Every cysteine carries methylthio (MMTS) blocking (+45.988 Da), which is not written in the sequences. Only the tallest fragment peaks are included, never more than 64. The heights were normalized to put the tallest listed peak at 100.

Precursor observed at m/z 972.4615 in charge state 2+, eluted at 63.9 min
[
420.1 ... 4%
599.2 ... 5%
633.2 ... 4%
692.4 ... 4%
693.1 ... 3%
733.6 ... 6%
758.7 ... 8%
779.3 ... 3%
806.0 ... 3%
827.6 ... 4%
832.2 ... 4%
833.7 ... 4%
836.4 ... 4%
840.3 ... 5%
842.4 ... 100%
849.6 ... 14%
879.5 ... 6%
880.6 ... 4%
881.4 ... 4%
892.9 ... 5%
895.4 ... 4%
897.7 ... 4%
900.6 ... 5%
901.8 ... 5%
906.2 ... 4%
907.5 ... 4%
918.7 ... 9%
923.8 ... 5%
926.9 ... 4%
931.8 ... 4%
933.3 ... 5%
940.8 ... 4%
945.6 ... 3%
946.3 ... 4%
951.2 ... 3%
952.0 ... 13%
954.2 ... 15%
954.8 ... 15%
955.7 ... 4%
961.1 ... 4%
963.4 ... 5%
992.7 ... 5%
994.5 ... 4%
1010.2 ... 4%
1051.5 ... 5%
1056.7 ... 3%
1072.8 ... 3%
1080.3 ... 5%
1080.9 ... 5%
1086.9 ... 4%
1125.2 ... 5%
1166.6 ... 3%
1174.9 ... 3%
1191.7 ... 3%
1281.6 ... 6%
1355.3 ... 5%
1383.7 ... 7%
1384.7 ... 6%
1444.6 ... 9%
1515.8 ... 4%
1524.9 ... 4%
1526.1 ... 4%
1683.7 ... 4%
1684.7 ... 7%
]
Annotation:
y16^2 842.4
y13 1444.6
y12 1281.6
y10 1051.5
y4 420.1
y14 1515.8
y16 1683.7
y9 994.5
b14 1524.9
y11 1166.6
Top candidate: LM(ox)PAAYDDGFNTLVSASR
Reliability: 99%
Mods: oxidation on M2
Chemical formula: C84H130N22O29S
Monoisotopic mass: 1942.9095 Da
Precursor mass error: -0.5 ppm
Explained intensity: 34%
Stretches of unproven order: L1-M2, P3-A4, F10-V14, S15-R18

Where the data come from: The study's record names Caenorhabditis elegans and Homo sapiens. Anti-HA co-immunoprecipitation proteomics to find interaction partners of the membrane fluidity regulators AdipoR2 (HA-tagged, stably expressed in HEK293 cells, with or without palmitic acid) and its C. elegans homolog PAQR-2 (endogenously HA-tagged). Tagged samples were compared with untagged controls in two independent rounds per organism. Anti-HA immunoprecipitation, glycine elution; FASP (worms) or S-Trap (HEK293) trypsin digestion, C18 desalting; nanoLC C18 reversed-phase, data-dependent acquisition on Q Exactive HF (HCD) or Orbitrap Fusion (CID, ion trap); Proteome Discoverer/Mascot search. Recorded for this sample: material: whole worms; genotype: HA::PAQR-2 (endogenous tag); extract: anti-HA immunoprecipitate; method: Orbitrap Fusion, CID ion trap. Digestion enzyme: trypsin. Precursors were fragmented using CID. The fragment scans are low resolution (about ±0.5 m/z).